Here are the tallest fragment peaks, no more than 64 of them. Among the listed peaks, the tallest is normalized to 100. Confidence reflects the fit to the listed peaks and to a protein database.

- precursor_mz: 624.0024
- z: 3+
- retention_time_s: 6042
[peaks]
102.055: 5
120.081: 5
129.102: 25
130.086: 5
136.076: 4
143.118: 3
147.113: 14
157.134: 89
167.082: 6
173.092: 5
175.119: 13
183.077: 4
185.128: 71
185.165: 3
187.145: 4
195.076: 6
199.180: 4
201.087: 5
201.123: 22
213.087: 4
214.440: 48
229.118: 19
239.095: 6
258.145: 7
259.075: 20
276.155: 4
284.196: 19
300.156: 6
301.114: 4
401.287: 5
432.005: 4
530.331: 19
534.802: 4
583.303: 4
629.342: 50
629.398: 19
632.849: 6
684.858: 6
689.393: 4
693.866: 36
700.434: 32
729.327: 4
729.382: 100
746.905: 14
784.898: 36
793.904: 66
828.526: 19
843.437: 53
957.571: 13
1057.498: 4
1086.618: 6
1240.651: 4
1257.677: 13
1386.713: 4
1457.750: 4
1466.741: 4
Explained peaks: 175.12: y1 +R, 401.29: y3 +IL, 530.33: y4 +E, 629.40: y5 +V, 700.43: y6 +A, 828.53: y7 +K, 957.57: y8 +E, 1086.62: y9 +E, 1257.68: y11 +GN, 629.34: y11++, 1386.71: y12 +E, 693.87: y12++, 1457.75: y13 +A, 729.38: y13++, 793.90: y14++ +E, 843.44: y15++ +V, 185.13: b2 +AL, 284.20: b3 +V, 534.80: y9-H2O++, 1240.65: y11-NH3, 684.86: y12-H2O++, 784.90: y14-H2O++, 157.13: a2, 173.09: int. EA-CO, 183.08: int. EA-H2O, 201.09: int. EA, 201.12: int. VE-CO, 229.12: int. VE, 258.15: int. EK, 300.16: int. VEA, 301.11: int. EGN, 102.06: immonium E
Suggested sequence: ALVEAEGNEEKAVEILR
Match probability: 99%
Mods: none | Elemental formula: C80H136N22O29 | Precursor mass error: +0.5 ppm | Intensity explained: 79% | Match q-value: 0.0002 | Protein: Elongation factor Ts (tsf, B9L8B2) | Position in protein: 26-42 | Order taken from the database: A1-L2, G7-N8

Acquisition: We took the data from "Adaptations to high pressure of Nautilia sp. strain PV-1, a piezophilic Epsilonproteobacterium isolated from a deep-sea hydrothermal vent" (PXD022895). Organism: Nautilia sp. PV-1. Recorded for this sample: strain: PV-1; material: cells; genome: NZ_CP026530. Enzyme: trypsin. For these measurements the instrument was Q Exactive HF.